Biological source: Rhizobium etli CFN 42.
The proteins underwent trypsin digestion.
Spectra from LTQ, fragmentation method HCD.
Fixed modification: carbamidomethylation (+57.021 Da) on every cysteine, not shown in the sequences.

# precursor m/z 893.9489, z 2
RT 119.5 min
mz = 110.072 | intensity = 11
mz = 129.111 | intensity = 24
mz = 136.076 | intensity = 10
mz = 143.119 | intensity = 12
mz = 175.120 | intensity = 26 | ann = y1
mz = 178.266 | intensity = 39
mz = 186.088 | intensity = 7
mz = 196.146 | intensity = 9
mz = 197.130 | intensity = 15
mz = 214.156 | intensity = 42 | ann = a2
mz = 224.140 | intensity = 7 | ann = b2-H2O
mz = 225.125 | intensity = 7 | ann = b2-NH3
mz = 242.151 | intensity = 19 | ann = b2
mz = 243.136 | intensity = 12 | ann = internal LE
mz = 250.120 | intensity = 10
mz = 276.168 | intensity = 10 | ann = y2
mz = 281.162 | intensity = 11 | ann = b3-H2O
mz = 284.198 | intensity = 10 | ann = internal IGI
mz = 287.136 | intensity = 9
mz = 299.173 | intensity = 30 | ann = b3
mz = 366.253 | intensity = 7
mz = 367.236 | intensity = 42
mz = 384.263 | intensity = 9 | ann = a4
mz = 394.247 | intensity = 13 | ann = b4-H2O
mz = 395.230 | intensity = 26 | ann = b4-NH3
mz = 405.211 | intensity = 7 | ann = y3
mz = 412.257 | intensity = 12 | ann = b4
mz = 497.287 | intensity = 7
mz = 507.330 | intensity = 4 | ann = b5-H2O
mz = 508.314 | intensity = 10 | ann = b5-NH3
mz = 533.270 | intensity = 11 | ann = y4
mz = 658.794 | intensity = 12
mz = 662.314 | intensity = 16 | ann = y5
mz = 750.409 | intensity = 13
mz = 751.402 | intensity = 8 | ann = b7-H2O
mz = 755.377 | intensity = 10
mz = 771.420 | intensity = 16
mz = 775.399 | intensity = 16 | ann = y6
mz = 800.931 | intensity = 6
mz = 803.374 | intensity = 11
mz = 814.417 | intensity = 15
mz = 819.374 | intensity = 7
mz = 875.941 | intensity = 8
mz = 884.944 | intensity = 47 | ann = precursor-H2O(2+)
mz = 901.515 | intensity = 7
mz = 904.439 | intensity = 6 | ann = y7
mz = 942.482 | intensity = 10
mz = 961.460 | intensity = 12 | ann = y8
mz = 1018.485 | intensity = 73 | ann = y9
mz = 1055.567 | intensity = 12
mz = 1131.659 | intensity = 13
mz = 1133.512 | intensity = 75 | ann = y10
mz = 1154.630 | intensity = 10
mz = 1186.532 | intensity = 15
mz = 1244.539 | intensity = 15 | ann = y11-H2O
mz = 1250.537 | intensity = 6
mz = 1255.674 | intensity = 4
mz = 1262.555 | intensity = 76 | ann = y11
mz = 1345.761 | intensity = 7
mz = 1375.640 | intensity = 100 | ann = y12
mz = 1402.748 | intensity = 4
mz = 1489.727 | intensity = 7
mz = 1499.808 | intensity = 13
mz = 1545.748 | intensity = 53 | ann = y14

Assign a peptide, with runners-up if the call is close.
QIGILEDGGEIEQETR (confidence 0.99)

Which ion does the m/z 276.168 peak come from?
You are looking at y2 at m/z 276.168, which corresponds to the last 2 residues (TR), charge 1+.

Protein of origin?
Aspartyl/glutamyl-tRNA(Asn/Gln) amidotransferase subunit B (gatB, Q2K933), residues 257 to 272.

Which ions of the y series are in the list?
y1, y2, y3, y4, y5, y6, y7, y8, y9, y10, y11, y12 and y14.